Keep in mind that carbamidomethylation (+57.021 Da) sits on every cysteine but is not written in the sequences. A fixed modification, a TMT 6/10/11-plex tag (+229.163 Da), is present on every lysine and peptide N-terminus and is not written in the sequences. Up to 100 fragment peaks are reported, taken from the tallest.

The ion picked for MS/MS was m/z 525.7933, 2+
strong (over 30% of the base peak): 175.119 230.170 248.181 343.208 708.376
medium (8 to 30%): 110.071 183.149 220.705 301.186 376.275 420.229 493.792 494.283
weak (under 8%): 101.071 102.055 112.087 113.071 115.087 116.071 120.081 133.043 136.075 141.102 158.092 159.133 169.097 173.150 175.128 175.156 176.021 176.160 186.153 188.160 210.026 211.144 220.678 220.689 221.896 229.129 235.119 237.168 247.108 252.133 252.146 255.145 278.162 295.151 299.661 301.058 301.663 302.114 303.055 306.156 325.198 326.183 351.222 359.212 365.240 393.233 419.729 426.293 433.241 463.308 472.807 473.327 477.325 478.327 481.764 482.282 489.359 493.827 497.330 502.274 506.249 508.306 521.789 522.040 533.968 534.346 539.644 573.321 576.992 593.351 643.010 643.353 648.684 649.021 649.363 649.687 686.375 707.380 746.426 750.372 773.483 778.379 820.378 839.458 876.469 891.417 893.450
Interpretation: YTVDPAR
Reliability: 75%
Measured neutral mass: 1049.572 Da
Matched peaks:
- 112.087: imm. R-NH3
- 136.075: imm. Y
- 158.092: y1-NH3
- 175.119: y1
- 229.129: y2-NH3
- 230.170: tag ion
- 325.198: y3-H2O
- 326.183: y3-NH3
- 343.208: y3
- 365.240: a1
- 393.233: b1
- 494.283: b2
- 593.351: b3
- 708.376: b4
- 876.469: b6

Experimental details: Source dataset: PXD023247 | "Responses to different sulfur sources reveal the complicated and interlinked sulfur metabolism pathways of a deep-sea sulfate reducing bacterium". Taxon: Oceanidesulfovibrio marinus. The sample: run type: fraction series; strain: CS1; material: cells. Protein cleavage by trypsin. Spectra from Q Exactive Plus, fragmentation method HCD.